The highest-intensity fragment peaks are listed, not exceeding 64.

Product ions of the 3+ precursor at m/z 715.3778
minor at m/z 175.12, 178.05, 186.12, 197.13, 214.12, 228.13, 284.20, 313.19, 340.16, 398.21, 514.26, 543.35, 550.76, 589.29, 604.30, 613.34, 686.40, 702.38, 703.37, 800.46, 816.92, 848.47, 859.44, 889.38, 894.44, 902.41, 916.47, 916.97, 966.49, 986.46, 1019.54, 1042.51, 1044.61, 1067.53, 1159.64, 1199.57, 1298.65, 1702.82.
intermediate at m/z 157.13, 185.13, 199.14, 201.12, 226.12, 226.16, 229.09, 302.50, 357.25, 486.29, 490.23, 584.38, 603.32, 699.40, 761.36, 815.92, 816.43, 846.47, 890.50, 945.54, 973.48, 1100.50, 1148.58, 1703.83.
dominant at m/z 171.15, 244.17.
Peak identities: no ion series assigned
Assignment: no peptide assigned

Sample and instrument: The sample was obtained from Homo sapiens. Recorded for this sample: material: depleted plasma; treatment: adalimumab; clinical group: axial spondyloarthritis, non-responder. Proteins were cut into peptides with trypsin. The experiment used Q Exactive HF as its mass spectrometer.